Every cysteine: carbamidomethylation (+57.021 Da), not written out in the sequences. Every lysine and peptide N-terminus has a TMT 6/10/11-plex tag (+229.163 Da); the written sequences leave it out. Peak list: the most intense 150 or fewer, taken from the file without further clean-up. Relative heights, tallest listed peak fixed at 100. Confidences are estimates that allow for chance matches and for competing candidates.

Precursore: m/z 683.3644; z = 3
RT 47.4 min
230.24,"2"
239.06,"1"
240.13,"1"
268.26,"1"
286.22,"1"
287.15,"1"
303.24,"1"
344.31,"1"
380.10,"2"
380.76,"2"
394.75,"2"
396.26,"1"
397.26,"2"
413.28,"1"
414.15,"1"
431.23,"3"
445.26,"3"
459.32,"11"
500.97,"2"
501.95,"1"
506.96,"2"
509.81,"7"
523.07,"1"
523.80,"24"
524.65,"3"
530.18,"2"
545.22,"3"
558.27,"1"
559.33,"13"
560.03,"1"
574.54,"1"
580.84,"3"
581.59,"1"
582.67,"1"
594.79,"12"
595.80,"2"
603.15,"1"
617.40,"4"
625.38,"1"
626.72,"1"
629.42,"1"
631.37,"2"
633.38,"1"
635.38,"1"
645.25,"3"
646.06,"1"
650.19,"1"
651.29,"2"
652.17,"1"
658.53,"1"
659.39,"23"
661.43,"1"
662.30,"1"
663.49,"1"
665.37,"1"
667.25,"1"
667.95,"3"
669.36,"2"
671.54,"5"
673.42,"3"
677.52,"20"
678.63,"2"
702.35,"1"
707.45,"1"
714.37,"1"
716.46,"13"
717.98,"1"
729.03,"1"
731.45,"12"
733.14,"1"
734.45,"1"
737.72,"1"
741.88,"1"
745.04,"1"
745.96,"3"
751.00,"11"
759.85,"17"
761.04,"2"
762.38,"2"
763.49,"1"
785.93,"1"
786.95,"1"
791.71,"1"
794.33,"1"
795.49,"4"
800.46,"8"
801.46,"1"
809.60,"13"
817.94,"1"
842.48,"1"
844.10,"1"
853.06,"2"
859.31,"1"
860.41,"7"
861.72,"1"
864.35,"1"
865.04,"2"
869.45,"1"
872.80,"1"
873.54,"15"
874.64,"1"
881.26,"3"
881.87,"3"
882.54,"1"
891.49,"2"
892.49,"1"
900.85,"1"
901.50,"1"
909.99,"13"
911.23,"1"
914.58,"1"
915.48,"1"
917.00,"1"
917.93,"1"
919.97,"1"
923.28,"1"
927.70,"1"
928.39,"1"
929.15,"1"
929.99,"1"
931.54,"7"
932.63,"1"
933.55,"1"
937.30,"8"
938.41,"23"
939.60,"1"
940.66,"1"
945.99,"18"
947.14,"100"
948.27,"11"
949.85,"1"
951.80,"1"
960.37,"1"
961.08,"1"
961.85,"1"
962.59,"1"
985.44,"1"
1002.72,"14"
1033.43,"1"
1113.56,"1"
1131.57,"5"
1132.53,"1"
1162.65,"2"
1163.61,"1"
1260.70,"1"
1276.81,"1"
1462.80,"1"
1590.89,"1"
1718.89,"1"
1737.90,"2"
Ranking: {"GGSKEEAAENSVQQR": "very high"}
Mods: only the fixed ones
Formula: C78[13C]8H144N24[15N]2O31
Explained intensity: 40%
Backbone bonds with an ion: 8 of 14
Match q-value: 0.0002
Protein: Pre-mRNA-splicing factor SYF1 (PAPYR_5977, A0ABQ8ULS6)
Protein positions: 438-452
Protein's organism: Paratrimastix pyriformis
Observed mass: 2047.071 Da
Residues whose order the peaks leave open: G1-E5, V12-Q13, Q14-R15
Peaks accounted for:
m/z 459.32: b(5)(2+)
m/z 523.80: b(6)(2+)
m/z 559.33: b(7)(2+)
m/z 594.79: b(8)(2+)
m/z 617.40: y(5)
m/z 659.39: b(9)(2+)
m/z 677.52: p-18(3+)
m/z 716.46: b(10)(2+)
m/z 731.45: y(6)
m/z 751.00: b(11)-18(2+)
m/z 759.85: b(11)(2+)
m/z 809.60: y(12)(2+) or b(12)(2+)
m/z 860.41: y(7)
m/z 873.54: b(13)(2+)
m/z 931.54: y(8)
m/z 932.63: y(8) 13C
m/z 1002.72: y(9)
m/z 1131.57: y(10)
m/z 1132.53: y(10) 13C

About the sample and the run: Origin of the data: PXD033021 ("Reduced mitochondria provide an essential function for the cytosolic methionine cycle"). The sample analysed here came from Paratrimastix pyriformis. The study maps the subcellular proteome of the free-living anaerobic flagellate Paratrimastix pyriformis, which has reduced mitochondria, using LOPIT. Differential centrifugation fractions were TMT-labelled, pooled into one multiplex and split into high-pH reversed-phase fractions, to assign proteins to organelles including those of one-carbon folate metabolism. Experimental condition: material: cells; tmt channels: differential centrifugation subcellular fractions (LOPIT). The proteins were cleaved with trypsin. The measurements used Orbitrap Fusion as the mass spectrometer and CID for fragmentation. MS2 resolution: low (0.5 m/z tolerance).